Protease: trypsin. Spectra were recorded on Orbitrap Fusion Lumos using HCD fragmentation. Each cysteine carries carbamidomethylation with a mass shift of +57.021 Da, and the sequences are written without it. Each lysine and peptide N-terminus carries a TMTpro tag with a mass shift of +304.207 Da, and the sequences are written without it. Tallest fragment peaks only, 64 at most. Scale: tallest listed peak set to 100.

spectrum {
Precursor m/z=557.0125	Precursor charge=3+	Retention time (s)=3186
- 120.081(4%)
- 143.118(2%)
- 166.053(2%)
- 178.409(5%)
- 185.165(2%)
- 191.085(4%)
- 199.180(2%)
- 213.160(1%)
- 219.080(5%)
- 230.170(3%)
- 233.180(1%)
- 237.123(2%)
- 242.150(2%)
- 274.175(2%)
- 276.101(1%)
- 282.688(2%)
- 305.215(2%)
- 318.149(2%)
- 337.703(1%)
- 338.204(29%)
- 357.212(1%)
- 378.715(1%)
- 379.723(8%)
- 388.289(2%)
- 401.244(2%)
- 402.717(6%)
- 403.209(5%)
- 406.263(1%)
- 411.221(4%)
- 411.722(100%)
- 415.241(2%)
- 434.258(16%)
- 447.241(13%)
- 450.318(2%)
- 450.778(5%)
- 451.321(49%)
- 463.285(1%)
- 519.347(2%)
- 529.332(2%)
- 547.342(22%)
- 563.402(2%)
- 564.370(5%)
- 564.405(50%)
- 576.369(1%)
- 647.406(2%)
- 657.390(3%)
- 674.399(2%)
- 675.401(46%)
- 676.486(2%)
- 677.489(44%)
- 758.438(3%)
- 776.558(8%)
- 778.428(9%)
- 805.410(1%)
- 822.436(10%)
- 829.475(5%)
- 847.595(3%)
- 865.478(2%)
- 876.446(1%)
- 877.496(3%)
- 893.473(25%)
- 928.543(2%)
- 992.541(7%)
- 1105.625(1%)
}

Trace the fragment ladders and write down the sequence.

The precursor, m/z 557.0125 with charge state 3+, has neutral mass 1668.016 Da.

y ladder as read from the C-terminus, with water plus a proton (19.018) as the base:
y1 451.321: +432.303 = K(+304.21)
y2 564.405: +113.084 = L/I
y3 677.489: +113.084 = L/I
y4 776.558: +99.069 = V
y5 847.595: +71.037 = A
Gap between the last y ion and the whole peptide (MH+): 821.43 = a gap of unknown composition

Starting from a proton (1.007), the b series reads from the N-terminus:
b1 434.258: +433.251 = E with the terminal +304.21
b2 547.342: +113.084 = L/I
b3 675.401: +128.059 = Q
b4 822.436: +147.035 = M(+15.99)
b5 893.473: +71.037 = A
b6 992.541: +99.068 = V
b7 1105.625: +113.084 = L/I
Difference between MH+ less water and the last b ion: 545.39 = perhaps K(+304.21) + L/I (order unknown)

EIQM(+15.99)AVLLK, calculated mass 1668.014 Da, is the peptide that was matched. The mass differences alone cannot distinguish L from I.

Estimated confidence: confident, 99%
Ions assigned:
185.17 → int. VL-CO
191.09 → int. M(+15.99)A-CO
213.16 → int. VL
219.08 → int. M(+15.99)A
242.15 → int. IQ
276.10 → int. QM(+15.99)
305.22 → whole tag
318.15 → int. M(+15.99)AV
406.26 → a1
434.26 → b1
451.32 → y1
519.35 → a2
529.33 → b2-H2O
547.34 → b2
564.41 → y2
647.41 → a3
657.39 → b3-H2O
675.40 → b3
677.49 → y3
758.44 → b4-CH4SO
776.56 → y4
805.41 → b4-NH3
822.44 → b4
829.48 → b5-CH4SO
847.60 → y5
865.48 → a5
876.45 → b5-NH3
893.47 → b5
928.54 → b6-CH4SO
992.54 → b6
1105.63 → b7